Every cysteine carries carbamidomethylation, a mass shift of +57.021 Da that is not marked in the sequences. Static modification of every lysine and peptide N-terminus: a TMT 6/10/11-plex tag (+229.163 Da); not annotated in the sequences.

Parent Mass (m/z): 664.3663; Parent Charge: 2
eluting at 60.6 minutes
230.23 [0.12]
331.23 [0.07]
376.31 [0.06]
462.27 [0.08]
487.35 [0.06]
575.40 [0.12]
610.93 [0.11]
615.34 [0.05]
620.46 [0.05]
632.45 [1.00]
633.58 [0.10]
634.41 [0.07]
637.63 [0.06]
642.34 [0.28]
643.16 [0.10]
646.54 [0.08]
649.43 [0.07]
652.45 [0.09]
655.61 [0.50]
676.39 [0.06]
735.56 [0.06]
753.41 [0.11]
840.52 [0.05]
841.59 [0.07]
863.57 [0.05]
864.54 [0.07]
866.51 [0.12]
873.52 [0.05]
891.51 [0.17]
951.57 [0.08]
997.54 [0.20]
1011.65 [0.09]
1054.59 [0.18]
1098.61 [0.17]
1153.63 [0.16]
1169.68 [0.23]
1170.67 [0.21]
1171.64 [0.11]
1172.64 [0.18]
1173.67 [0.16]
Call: TMLTSQYVR
Match probability: 99%
Modifications: only the fixed ones; Elemental formula: C55[13C]4H99N14[15N]O17S; Theoretical neutral mass: 1326.7169 Da; Precursor mass error: +0.9 ppm; Cleavages seen: 7 of 8; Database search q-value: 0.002; From protein: Vesicular integral-membrane protein VIP36 (LMAN2, Q12907); Location: 81-89; Precursor neutral mass: 1326.718 Da; Order taken from the database: S5-Q6
Interpreted peaks:
b1 331.23
b2 462.27
b3 575.40
y5 652.45
precursor-H2O²⁺ 655.61
b4 676.39
y6 753.41
a6 863.57
y7 866.51
b6-H2O 873.52
b6 891.51
y8 997.54
b7 1054.59
b8 1153.63

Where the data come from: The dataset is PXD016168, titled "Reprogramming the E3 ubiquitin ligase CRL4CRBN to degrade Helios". Derived from Homo sapiens. Experimental condition: run type: fraction series; strain: Jurkat; material: cells; health: T-cell acute lymphoblastic leukemia cell line; time: 4 hours; tmt channels: vehicle (DMSO) x3, ALV1 1 µM, ALV2 1 µM; fraction: 24. The proteins were cleaved with trypsin. The spectra come from Orbitrap Fusion Lumos, and fragmentation was by CID. Low-resolution MS/MS; allow 0.5 m/z on fragment masses.